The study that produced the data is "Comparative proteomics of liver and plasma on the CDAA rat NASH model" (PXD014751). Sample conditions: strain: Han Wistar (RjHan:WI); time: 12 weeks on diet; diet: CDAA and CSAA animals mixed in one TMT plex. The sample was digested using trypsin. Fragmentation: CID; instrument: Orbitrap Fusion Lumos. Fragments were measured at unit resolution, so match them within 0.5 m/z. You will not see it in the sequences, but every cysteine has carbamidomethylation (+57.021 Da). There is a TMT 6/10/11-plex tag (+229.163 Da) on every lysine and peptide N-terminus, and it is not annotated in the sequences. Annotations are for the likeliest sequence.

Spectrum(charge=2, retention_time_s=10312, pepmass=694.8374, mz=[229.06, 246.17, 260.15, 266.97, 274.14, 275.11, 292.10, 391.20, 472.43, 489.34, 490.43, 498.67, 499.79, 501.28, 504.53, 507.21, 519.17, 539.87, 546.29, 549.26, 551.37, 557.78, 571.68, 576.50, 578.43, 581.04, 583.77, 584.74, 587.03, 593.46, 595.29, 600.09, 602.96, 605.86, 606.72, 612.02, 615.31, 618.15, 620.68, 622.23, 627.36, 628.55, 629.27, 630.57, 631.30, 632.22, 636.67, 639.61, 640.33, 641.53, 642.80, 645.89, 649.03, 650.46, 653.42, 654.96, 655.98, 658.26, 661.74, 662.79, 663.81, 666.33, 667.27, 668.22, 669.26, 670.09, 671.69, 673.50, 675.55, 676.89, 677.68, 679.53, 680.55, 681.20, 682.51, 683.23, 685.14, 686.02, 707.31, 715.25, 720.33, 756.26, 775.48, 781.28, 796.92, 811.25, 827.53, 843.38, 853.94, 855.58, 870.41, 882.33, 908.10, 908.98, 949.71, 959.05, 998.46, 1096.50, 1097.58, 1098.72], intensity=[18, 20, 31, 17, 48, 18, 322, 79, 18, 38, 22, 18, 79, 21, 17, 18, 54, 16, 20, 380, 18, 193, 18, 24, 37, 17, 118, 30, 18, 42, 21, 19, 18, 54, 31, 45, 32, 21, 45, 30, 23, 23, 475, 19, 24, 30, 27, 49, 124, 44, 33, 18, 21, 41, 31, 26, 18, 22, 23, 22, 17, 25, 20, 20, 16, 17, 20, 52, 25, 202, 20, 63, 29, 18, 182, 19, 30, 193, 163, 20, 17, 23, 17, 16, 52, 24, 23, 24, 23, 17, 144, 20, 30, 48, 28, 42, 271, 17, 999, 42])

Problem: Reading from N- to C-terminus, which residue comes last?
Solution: L/I (leucine or isoleucine).

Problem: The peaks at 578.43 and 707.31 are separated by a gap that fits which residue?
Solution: Gap 128.88: glutamate (E), residue mass 129.04.

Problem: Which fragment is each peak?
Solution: 292.10: y2 +CL | 391.20: y3 +V | 519.17: y4 +Q | 682.51: y5 +Y | 578.43: b3 +NYA | 707.31: b4 +E | 870.41: b5 +Y | 998.46: b6 +Q | 1097.58: b7 +V | 274.14: y2-H2O | 501.28: y4-H2O | 489.34: b2-H2O | 686.02: parent-H2O²⁺ | 1098.72: b7 13C

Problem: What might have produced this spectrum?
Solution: NYAEYQVCL, probability 99%